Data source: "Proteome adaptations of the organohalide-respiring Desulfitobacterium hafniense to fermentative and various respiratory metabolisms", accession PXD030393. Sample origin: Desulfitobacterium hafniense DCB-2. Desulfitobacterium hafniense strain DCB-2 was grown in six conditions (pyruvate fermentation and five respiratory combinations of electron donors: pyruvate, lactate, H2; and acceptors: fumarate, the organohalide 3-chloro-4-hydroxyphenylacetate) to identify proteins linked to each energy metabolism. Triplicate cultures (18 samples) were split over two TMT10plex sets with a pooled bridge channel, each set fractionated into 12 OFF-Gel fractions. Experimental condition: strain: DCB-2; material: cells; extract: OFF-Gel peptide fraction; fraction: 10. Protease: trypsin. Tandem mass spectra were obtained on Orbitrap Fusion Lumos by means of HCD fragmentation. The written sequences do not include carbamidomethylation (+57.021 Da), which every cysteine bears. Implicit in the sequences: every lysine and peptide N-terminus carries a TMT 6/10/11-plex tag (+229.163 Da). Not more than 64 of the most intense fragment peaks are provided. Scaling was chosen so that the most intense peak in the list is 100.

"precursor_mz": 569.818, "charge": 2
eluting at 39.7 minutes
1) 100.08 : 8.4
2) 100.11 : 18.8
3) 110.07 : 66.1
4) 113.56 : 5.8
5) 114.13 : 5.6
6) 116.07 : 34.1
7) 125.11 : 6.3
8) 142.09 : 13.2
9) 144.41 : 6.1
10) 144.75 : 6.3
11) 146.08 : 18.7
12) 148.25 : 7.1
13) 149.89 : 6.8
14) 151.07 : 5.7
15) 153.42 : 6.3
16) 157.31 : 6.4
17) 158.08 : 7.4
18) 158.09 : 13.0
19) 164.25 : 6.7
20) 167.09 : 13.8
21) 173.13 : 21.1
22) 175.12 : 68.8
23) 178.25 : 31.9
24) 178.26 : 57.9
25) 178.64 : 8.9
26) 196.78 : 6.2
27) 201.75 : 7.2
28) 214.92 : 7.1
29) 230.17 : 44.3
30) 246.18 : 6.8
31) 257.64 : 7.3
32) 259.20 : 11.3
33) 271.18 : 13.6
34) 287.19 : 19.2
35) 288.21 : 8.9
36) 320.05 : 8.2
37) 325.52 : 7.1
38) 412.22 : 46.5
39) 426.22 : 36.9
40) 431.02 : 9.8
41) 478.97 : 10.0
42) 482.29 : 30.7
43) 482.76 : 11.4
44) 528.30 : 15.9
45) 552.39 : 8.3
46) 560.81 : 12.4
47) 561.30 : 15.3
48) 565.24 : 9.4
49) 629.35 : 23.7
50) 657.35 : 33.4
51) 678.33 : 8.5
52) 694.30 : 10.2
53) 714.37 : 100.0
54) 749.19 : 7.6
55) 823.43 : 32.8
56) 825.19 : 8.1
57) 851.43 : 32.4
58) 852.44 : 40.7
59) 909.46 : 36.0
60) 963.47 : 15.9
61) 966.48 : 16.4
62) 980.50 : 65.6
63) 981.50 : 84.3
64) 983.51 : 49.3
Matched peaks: [(110.07, "imm(H)"), (158.09, "y1-NH3"), (175.12, "y1"), (230.17, "whole tag"), (259.20, "a1"), (271.18, "y2-NH3"), (287.19, "b1"), (288.21, "y2"), (426.22, "b7++"), (482.29, "y4"), (482.76, "b8++"), (528.30, "b4"), (560.81, "parent-H2O++"), (561.30, "parent-NH3++"), (565.24, "int. PSGEGH"), (629.35, "a5"), (657.35, "b5"), (714.37, "b6"), (823.43, "a7"), (851.43, "b7"), (852.44, "y8")]
ID: GPSGEGHIR
Estimated confidence: 98%
Calculated mass: 1137.6094 Da
Explained intensity: 47%
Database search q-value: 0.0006
From protein: Aminotransferase (Dhaf_2403, B8FTJ7)
Position in protein: 353-361
Taxon: Desulfitobacterium hafniense
Termini: one end was not made by the enzyme
Residues the ladder does not order: P2-G4